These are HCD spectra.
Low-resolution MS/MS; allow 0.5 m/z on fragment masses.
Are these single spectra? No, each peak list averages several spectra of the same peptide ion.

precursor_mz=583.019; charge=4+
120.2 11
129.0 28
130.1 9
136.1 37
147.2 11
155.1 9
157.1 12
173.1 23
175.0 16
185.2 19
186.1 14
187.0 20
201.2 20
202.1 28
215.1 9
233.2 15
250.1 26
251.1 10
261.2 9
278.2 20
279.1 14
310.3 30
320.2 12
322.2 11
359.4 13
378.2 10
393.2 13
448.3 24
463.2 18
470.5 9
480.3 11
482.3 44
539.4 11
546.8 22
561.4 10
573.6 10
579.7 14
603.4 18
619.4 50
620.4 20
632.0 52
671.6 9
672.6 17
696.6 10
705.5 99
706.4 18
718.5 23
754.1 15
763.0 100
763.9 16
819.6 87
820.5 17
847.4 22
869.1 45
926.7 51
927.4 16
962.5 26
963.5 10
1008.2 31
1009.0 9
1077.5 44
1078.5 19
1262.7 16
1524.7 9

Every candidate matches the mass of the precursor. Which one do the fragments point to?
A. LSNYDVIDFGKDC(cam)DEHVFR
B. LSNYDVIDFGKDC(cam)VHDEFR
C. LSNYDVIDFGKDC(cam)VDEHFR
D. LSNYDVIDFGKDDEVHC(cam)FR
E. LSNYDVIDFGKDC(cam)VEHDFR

Option D. Number of matched b and y ions: 24 for A, 23 for B, 23 for C, 26 for D and 23 for E.

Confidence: firm
Annotated peaks: 175.0: y1 +R | 322.2: y2 +F | 482.3: y3 +C(cam) | 619.4: y4 +H | 310.3: y4 2+ | 718.5: y5 +V | 847.4: y6 +E | 962.5: y7 +D | 1077.5: y8 +D | 539.4: y8 2+ | 603.4: y9 2+ +K | 1262.7: y10 +G | 632.0: y10 2+ | 705.5: y11 2+ +F | 1524.7: y12 +D | 763.0: y12 2+ | 819.6: y13 2+ +I | 546.8: y13 3+ | 869.1: y14 2+ +V | 579.7: y14 3+ | 926.7: y15 2+ +D | 1008.2: y16 2+ +Y | 672.6: y16 3+ | 201.2: b2 +LS | 157.1: y1-H2O | 173.1: a2 | 120.2: F immonium | 136.1: Y immonium | 620.4: y4 iso1 | 963.5: y7 iso1 | 1078.5: y8 iso1